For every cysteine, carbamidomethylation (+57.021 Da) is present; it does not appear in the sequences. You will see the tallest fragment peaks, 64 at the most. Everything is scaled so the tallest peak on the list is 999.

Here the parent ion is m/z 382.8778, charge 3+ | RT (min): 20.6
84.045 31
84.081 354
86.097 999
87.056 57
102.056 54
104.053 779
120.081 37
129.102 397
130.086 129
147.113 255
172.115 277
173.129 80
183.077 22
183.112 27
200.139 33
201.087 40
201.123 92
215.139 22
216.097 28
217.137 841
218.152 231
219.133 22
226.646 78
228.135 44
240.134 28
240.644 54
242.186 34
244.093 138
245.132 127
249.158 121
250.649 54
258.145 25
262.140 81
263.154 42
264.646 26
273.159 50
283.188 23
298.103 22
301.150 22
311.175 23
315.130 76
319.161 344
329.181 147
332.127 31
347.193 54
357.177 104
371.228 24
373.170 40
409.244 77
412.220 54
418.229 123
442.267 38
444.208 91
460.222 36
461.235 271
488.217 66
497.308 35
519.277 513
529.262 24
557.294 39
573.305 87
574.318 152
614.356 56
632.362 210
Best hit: LKEAMLNEAK, confident
Mods: none; Monoisotopic mass: 1145.6114 Da; Precursor error: +0.1 ppm; Bond coverage: 8 of 9; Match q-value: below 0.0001; Protein's organism: Myxococcus xanthus; Measured neutral mass: 1145.612 Da; Order taken from the database: L1-K2
Identified fragments: 84.045 (imm E-H2O); 84.081 (imm K-NH3); 86.097 (imm L/I); 87.056 (imm N); 102.056 (imm E); 104.053 (imm M); 129.102 (y1-H2O+); 130.086 (y1-NH3+); 147.113 (y1+); 183.077 (internal EA-H2O); 200.139 (y2-H2O+); 201.087 (internal EA); 201.123 (y2-NH3+); 216.097 (internal NE-CO); 218.152 (y2+); 228.135 (internal LN); 240.134 (internal KE-H2O); 242.186 (b2+); 244.093 (internal NE); 258.145 (internal KE); 315.130 (internal NEA); 329.181 (y3-H2O+); 332.127 (internal EAM); 347.193 (y3+); 357.177 (internal LNE); 371.228 (b3+); 442.267 (b4+); 444.208 (y4-NH3+); 460.222 (internal KEAM); 461.235 (y4+); 488.217 (internal MLNE); 557.294 (y5-NH3+); 573.305 (b5+); 574.318 (y5+)
Probable second peptide in the scan: MLTVGDK [z=2] - 245.132 (b2+); 262.140 (y2+); 319.161 (y3+); 418.229 (y4+); 519.277 (y5+); 632.362 (y6+)

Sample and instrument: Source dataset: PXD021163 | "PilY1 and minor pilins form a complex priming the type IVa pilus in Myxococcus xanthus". Source species: Myxococcus xanthus DK 1622. Sample conditions: strain: DK1622 derivative. Digestion of the proteins employed trypsin. Mass spectrometer: Q Exactive.